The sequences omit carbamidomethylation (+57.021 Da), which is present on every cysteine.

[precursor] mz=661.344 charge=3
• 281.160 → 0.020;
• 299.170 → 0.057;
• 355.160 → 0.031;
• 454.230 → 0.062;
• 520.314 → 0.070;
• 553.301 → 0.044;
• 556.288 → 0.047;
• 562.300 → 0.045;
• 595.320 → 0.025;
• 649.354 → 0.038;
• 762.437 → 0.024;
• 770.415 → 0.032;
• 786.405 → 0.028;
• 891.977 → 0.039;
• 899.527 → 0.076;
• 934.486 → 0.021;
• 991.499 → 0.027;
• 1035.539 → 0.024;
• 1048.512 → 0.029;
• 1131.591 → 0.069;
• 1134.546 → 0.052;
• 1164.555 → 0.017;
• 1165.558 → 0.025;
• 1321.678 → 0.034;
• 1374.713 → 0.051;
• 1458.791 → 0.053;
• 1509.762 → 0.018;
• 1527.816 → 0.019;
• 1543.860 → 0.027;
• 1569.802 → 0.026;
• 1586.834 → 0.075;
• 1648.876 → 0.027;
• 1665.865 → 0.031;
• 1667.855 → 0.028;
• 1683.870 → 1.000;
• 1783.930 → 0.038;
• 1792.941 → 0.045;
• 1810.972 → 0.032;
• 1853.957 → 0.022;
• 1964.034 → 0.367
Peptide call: QAVPQEVVTMHIEPLYK
Probability correct: 90%
Molecular formula: C90H144N22O26S | Matched intensity: 60% | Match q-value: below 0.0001 | From protein: PAS domain S-box-containing protein (SAMN05444388_105270, A0A1M7BGP5) | Position in protein: 123-139 | Taxon: Flavobacterium johnsoniae | Neutral mass: 1981.010 Da
What each peak is: 281.160 b3-H2O; 299.170 b3; 355.160 internal PQE; 454.230 internal VPQE; 520.314 y4; 553.301 internal PQEVV; 649.354 y5; 762.437 y6; 891.977 y15 2+; 934.486 b9-H2O; 1131.591 y9; 1458.791 y12; 1569.802 y13-NH3; 1586.834 y13; 1665.865 y14-H2O; 1683.870 y14; 1853.957 y16

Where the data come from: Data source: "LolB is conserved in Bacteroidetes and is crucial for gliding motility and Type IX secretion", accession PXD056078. Organism(s): Flavobacterium johnsoniae. Proteins were proteolysed with trypsin. Spectrometer: timsTOF Pro.